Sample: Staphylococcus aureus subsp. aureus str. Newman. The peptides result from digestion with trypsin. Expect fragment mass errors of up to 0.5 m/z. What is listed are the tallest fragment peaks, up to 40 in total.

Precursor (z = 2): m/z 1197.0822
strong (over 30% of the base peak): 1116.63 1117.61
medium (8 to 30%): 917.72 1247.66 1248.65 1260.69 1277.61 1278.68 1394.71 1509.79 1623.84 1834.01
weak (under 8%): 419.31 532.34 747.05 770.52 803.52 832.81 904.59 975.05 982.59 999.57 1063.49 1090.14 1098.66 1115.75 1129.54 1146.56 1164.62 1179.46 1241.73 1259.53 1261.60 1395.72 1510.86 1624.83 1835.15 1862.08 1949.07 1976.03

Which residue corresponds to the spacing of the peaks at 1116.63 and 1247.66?
A difference of 131.03 is observed; it matches methionine (M), residue mass 131.04.

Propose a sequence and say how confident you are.
ITTEDPLNDFMPDTGTIIAYR(+10)
Estimated confidence: almost certain
Lower-ranked matches: n/a

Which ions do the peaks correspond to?
  1116.63 y(10)
  1117.61 y(10) 13C
  1247.66 y(11)
  1277.61 b(11)
  917.72 y(16)++
  1394.71 y(12)
  1248.65 y(11) 13C
  1509.79 y(13)
  1278.68 b(11) 13C
  1260.69 b(11)-NH3
  1623.84 y(14)
  1834.01 y(16)
  904.59 y(8)
  1510.86 y(13) 13C
  1835.15 y(16) 13C
  1146.56 b(10)
  803.52 y(7)
  1395.72 y(12) 13C
  1259.53 b(11)-H2O
  1090.14 y(19)++
  999.57 b(9)
  1098.66 y(10)-H2O
  1129.54 b(10)-NH3
  1624.83 y(14) 13C
  1261.60 b(11)-NH3 13C
  1862.08 b(17)
  1949.07 y(17)
  419.31 y(3)
  770.52 b(7)
  982.59 b(9)-NH3
  975.05 y(17)++

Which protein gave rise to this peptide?
Pyruvate carboxylase (pycA, A0A0H3JRU9), residues 347 to 367.

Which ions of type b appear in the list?
b7, b9, b10, b11 and b17.

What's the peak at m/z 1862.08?
The ion observed at m/z 1862.08 is b(17). It represents the first 17 residues (ITTEDPLNDFMPDTGTI), charge 1+.